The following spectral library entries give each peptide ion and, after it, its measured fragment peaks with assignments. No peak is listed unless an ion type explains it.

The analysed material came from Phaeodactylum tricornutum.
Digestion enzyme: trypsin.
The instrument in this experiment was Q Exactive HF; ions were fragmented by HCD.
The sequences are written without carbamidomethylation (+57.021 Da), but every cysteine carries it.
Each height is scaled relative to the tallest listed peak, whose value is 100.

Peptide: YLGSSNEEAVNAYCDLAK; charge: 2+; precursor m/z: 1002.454
m/z 129.10: 31 = y(1)-H2O+
m/z 130.09: 15 = y(1)-NH3+
m/z 136.08: 100 = Y immonium
m/z 147.11: 12 = y(1)+
m/z 201.09: 6 = internal EA
m/z 244.09: 9 = internal NE
m/z 249.16: 63 = a(2)+
m/z 277.15: 31 = b(2)+
m/z 331.24: 10 = y(3)+
m/z 334.18: 10 = b(3)+
m/z 606.29: 14 = y(5)+
m/z 769.35: 12 = y(6)+
m/z 840.38: 9 = y(7)+
m/z 954.43: 18 = y(8)+
m/z 1053.49: 13 = y(9)+
m/z 1124.54: 12 = y(10)+
Probability: 99%

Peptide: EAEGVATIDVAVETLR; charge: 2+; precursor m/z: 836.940
m/z 102.06: 33 = a(1)+
m/z 173.09: 15 = a(2)+
m/z 175.12: 65 = y(1)+
m/z 183.08: 36 = b(2)-H2O+
m/z 187.07: 45 = internal EG
m/z 201.09: 39 = b(2)+
m/z 229.12: 8 = internal ID
m/z 312.12: 12 = b(3)-H2O+
m/z 329.18: 10 = internal GVAT
m/z 369.14: 28 = b(4)-H2O+
m/z 387.15: 11 = b(4)+
m/z 518.29: 9 = y(4)+
m/z 688.40: 14 = y(6)+
m/z 787.47: 40 = y(7)+
m/z 902.49: 35 = y(8)+
m/z 1015.58: 17 = y(9)+
m/z 1116.62: 43 = y(10)+
m/z 1187.67: 100 = y(11)+
m/z 1286.71: 11 = y(12)+
Probability: 99%

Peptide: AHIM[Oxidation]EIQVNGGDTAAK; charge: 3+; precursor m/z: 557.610
m/z 101.06: 5 = y(2)-NH3++
m/z 101.07: 35 = Q immonium
m/z 102.06: 28 = E immonium
m/z 110.07: 36 = H immonium
m/z 129.10: 95 = y(1)-H2O+
m/z 130.09: 65 = y(1)-NH3+
m/z 147.11: 100 = y(1)+
m/z 200.14: 22 = y(2)-H2O+
m/z 209.10: 22 = b(2)+
m/z 218.15: 20 = y(2)+
m/z 289.19: 9 = y(3)+
m/z 322.19: 31 = b(3)+
m/z 342.18: 11 = internal QVN
m/z 390.17: 7 = internal IM[Oxidation]E
m/z 390.23: 10 = y(4)+
m/z 469.22: 27 = b(4)+
m/z 534.26: 6 = b(5)-CH4SO+
m/z 598.27: 57 = b(5)+
m/z 619.30: 32 = y(7)+
m/z 711.34: 27 = b(6)+
m/z 716.32: 9 = y(8)-NH3+
m/z 733.35: 24 = y(8)+
m/z 832.41: 10 = y(9)+
m/z 839.41: 7 = b(7)+
Probability: 99%